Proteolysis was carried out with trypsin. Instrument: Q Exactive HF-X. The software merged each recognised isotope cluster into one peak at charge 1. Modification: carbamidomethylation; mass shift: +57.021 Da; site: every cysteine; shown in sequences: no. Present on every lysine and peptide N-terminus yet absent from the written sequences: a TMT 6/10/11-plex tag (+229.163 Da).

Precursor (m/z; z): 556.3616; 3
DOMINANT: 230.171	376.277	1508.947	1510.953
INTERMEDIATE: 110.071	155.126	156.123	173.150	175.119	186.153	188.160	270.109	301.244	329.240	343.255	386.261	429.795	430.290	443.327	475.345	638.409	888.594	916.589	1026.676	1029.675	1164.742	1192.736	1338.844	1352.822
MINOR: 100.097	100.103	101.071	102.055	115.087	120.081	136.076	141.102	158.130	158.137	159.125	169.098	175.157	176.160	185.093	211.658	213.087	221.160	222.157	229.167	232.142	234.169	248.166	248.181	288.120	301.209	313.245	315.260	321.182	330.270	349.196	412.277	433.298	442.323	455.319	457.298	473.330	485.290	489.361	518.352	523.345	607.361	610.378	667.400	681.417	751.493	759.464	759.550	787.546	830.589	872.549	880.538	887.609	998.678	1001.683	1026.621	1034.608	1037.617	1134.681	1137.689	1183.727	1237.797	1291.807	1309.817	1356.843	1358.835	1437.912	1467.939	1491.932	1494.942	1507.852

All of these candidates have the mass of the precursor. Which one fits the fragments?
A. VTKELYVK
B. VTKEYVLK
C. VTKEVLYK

Best fit: A

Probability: 99%
Annotation:
230.17  whole tag
376.28  y1+
916.59  b4+
329.24  b1+
1192.74  b6+
1338.84  y7+
1029.68  b5+
638.41  y3+
475.35  y2+
301.24  a1+
430.29  b2+
888.59  a4+
1164.74  a6+
751.49  y4+
136.08  Y immonium
1291.81  b7+
1001.68  a5+
880.54  y5+
1237.80  y6+
787.55  b3+
102.06  E immonium
412.28  b2-H2O+
759.55  a3+